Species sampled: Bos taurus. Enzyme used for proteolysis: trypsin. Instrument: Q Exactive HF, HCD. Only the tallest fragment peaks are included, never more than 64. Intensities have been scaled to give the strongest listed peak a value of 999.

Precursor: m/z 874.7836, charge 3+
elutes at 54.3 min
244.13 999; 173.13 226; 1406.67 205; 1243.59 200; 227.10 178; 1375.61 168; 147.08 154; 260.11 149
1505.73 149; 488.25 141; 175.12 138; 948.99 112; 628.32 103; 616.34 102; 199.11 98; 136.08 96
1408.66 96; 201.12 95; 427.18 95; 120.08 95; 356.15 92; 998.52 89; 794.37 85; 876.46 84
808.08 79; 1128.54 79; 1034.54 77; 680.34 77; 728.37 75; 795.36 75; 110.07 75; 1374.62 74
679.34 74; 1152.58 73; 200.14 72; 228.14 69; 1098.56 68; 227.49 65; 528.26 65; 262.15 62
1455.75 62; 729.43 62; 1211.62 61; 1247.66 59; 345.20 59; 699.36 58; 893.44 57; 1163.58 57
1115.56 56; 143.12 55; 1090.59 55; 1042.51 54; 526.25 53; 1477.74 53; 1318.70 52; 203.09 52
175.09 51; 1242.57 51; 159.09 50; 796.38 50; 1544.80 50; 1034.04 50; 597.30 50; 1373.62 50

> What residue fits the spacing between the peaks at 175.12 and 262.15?
Gap: 87.03 | Match: serine (S) | Residue mass: 87.03

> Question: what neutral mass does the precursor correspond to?
Using (m/z − 1.00728) × 3, the mass is 2621.329 Da.

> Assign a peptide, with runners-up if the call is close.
{"SLPEEAVAEIQHAEEFLIKPESR": "secure"}

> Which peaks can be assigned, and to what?
* 110.07 = imm(H)
* 120.08 = imm(F)
* 173.13 = a2
* 175.12 = y1
* 201.12 = b2
* 262.15 = y2
* 356.15 = int PEE
* 427.18 = int PEEA
* 488.25 = y4
* 526.25 = int PEEAV
* 616.34 = y5
* 679.34 = b13-18^2
* 729.43 = y6
* 808.08 = y21^3
* 948.99 = y16^2
* 998.52 = y17^2
* 1034.04 = y18^2
* 1034.54 = y18^2 M+1
* 1098.56 = y19^2
* 1211.62 = y21^2
* 1247.66 = y10
* 1318.70 = y11
* 1455.75 = y12